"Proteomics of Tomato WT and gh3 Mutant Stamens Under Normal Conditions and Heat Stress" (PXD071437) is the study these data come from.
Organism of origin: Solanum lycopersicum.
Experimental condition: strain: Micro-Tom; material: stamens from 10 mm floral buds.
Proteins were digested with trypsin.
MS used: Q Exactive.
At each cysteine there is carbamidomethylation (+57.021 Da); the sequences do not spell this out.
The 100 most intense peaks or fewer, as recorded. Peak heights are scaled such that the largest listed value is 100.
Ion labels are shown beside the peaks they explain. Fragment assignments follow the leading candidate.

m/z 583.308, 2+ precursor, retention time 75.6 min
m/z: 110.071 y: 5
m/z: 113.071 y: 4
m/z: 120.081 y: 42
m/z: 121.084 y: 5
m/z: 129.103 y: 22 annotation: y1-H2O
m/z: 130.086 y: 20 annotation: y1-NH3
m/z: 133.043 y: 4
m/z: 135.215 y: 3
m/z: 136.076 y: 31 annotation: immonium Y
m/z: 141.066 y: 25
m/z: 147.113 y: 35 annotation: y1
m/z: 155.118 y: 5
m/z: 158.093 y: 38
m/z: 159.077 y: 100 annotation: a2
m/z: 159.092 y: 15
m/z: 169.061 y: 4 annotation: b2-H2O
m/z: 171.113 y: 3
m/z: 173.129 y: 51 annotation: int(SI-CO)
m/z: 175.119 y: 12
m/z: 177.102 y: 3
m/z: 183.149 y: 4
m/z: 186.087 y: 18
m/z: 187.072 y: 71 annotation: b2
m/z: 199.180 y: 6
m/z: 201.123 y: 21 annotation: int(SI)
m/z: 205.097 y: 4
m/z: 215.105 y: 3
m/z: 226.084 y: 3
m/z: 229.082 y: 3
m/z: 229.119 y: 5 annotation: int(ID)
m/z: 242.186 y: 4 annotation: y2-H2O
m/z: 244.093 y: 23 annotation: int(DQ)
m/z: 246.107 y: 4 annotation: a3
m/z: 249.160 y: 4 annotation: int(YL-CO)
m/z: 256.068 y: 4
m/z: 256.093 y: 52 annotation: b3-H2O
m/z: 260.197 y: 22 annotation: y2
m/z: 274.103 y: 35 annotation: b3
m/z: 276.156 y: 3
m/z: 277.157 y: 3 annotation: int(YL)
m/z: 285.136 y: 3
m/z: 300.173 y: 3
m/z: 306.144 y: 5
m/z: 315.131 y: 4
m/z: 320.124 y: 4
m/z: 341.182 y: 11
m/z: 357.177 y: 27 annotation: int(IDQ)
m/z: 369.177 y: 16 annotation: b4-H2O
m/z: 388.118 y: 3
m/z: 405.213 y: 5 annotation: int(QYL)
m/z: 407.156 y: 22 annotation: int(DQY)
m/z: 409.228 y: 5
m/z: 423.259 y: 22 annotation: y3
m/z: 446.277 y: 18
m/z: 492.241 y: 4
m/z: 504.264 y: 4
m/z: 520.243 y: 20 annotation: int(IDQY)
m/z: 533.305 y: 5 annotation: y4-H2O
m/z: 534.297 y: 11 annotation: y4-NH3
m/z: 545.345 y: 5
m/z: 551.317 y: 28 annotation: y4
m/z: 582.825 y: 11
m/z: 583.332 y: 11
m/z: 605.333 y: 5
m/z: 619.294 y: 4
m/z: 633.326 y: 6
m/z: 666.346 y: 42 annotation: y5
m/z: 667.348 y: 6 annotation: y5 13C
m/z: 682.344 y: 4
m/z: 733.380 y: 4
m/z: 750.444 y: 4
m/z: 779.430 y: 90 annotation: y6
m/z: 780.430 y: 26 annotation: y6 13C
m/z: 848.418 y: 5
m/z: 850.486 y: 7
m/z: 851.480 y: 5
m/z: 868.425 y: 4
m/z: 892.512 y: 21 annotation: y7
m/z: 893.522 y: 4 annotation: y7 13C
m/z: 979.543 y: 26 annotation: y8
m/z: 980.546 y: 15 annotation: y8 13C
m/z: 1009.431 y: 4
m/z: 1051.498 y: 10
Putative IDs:
1) DASIIDQYLK, almost certain, 99%
Elemental formula: C52H84N12O18
Share of listed intensity explained: 71%
Backbone bonds with an ion: 8 of 9
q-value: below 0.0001
Protein match: Dolichyl-diphosphooligosaccharide--protein glycosyltransferase subunit 2 (A0A3Q7H898)
Taxon: Solanum lycopersicum
Neutral mass: 1164.601 Da
Residues the ladder does not order: D1-A2